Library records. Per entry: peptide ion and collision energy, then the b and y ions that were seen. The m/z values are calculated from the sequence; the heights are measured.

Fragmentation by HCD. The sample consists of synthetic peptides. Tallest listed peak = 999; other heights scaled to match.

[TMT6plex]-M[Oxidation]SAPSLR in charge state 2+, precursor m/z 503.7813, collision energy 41
175.12 | 569 y1
288.20 | 40 y2
375.24 | 10 y3
377.21 | 20 b1
464.24 | 50 b2
472.29 | 999 y4
535.27 | 90 b3
543.32 | 350 y5
630.36 | 320 y6
719.36 | 50 b5

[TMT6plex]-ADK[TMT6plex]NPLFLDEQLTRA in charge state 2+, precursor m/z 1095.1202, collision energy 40
246.16 | 70 y2
301.21 | 150 b1
416.23 | 420 b2
460.29 | 110 y4
588.35 | 280 y5
622.87 | 190 b7++
717.39 | 999 y6
736.93 | 330 b9++
773.49 | 100 b3
801.45 | 180 b10++
832.42 | 120 y7
865.48 | 100 b11++
887.54 | 500 b4
1097.67 | 60 b6
1244.74 | 150 b7
1302.71 | 260 y11
1472.85 | 70 b9

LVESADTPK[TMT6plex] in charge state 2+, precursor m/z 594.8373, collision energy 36
213.16 | 380 b2
342.20 | 50 b3
376.28 | 210 y1
473.33 | 999 y2
574.38 | 390 y3
689.40 | 300 y4
760.44 | 130 y5
847.47 | 220 y6
976.51 | 160 y7

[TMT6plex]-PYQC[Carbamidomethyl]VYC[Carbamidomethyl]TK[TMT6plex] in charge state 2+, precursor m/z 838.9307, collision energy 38
376.28 | 999 y1
477.32 | 358 y2
490.29 | 377 b2
618.34 | 471 b3
637.35 | 377 y3
778.38 | 565 b4
800.42 | 547 y4
877.44 | 320 b5
899.49 | 189 y5
1040.51 | 283 b6
1059.52 | 226 y6
1200.54 | 151 b7
1350.64 | 94 y8

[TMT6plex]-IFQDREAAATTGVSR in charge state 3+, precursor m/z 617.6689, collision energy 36
175.12 | 759 y1
262.15 | 70 y2
343.25 | 340 b1
418.24 | 140 y4
445.26 | 360 b5++
490.32 | 250 b2
509.78 | 180 b6++
519.29 | 210 y5
545.30 | 40 b7++
559.80 | 999 y11++
580.82 | 230 b8++
616.34 | 250 b9++
620.34 | 290 y6
666.86 | 130 b10++
681.34 | 100 y13++
691.37 | 450 y7
717.38 | 180 b11++
733.41 | 569 b4
745.89 | 899 b12++
754.88 | 400 y14++
762.41 | 450 y8
795.43 | 310 b13++
833.45 | 400 y9
838.94 | 460 b14++
962.49 | 340 y10

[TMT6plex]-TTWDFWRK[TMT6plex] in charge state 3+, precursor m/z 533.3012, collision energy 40
266.69 | 30 y2++
331.22 | 160 b1
359.73 | 50 y3++
376.28 | 589 y1
432.27 | 230 b2
433.27 | 919 y4++
490.78 | 30 y5++
583.82 | 50 y6++
611.81 | 40 b7++
618.34 | 80 b3
634.34 | 90 y7++
733.37 | 999 b4
865.52 | 40 y4
880.44 | 180 b5
980.55 | 30 y5
1066.52 | 40 b6
1222.62 | 20 b7

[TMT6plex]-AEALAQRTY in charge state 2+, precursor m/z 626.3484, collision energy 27
182.08 | 100 y1
283.13 | 290 y2
301.21 | 290 b1
430.25 | 470 b2
439.23 | 80 y3
485.29 | 979 b7++
501.29 | 390 b3
535.81 | 350 b8++
567.29 | 100 y4
614.37 | 999 b4
638.33 | 190 y5
685.41 | 779 b5
751.41 | 180 y6
813.47 | 360 b6
822.45 | 440 y7
951.49 | 380 y8

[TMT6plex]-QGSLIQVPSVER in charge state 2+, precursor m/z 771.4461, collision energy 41
175.12 | 869 y1
304.16 | 80 y2
358.23 | 400 b1
403.23 | 60 y3
415.25 | 200 b2
490.26 | 50 y4
502.28 | 619 b3
587.31 | 430 y5
615.37 | 999 b4
686.38 | 170 y6
728.45 | 669 b5
814.44 | 160 y7
856.51 | 809 b6
927.53 | 190 y8
955.58 | 180 b7
1040.61 | 90 y9
1127.64 | 70 y10
1139.66 | 10 b9
1184.66 | 290 y11

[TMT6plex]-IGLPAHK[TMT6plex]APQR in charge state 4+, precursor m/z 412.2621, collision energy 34
175.12 | 200 y1
200.62 | 20 y3++
303.18 | 20 y2
322.53 | 410 y6+++
343.25 | 140 b1
346.21 | 60 y7+++
378.56 | 320 y8+++
392.59 | 250 b7+++
400.23 | 260 y3
400.28 | 969 b2
409.76 | 130 b6++
414.77 | 939 y5++
416.27 | 110 b8+++
471.27 | 390 y4
483.30 | 959 y6++
491.31 | 20 b10+++
513.36 | 999 b3
518.81 | 559 y7++
567.34 | 400 y8++
610.41 | 30 b4
652.39 | 30 y10++
681.45 | 270 b5